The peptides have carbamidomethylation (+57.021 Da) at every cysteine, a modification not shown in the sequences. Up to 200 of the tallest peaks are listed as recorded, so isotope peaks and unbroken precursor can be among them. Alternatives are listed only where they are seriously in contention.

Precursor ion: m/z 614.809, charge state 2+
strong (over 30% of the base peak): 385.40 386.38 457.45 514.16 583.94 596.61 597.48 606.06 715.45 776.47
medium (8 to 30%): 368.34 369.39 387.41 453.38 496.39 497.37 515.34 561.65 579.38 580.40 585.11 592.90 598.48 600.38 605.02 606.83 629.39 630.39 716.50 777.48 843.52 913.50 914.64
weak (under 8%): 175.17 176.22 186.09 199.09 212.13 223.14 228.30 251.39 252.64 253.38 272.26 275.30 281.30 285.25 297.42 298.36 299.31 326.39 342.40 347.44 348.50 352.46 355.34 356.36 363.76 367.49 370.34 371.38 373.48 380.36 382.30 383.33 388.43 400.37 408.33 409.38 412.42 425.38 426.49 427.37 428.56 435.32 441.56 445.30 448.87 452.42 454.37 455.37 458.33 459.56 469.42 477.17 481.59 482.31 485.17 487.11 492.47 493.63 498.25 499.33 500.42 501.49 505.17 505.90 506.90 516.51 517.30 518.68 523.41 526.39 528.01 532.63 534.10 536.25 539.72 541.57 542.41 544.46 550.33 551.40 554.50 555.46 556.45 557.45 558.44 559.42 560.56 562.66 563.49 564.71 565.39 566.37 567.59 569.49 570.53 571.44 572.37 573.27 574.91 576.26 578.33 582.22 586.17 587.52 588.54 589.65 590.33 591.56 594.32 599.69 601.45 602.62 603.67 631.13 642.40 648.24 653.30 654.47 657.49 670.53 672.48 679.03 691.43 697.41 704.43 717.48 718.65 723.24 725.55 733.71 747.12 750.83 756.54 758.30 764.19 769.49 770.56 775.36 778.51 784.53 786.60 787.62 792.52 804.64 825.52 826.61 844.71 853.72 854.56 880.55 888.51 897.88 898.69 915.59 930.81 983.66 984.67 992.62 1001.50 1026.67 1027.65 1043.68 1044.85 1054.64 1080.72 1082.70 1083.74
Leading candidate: TTLHFDQPNR, secure
Modifications: none
Calculated mass: 1227.5996 Da
Bonds covered: 6 of 9
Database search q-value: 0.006
Protein: RAB11-binding protein RELCH (Relch, Q148V7)
Precursor neutral mass: 1227.603 Da
Residues the ladder does not order: T1-L3, P8-N9
Assigned peaks:
368.34 y3-H2O
386.38 y3
387.41 y3 isotope
425.38 a4
435.32 b4-H2O
453.38 b4
454.37 b4 isotope
457.45 y7^2
496.39 y4-H2O
497.37 y4-NH3
498.25 y4-NH3 isotope
514.16 y8^2 or y4
600.38 b5
601.45 b5 isotope
606.06 precursor-H2O^2
629.39 y5
630.39 y5 isotope
697.41 b6-H2O
715.45 b6
716.50 b6 isotope
776.47 y6
777.48 y6 isotope
843.52 b7
844.71 b7 isotope
913.50 y7
914.64 y7 isotope
1054.64 b9

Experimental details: Material from Mus musculus was analysed. Digestion enzyme: trypsin. Precursors were fragmented using CID; instrument: LTQ Orbitrap. Low-resolution MS/MS; allow 0.5 m/z on fragment masses.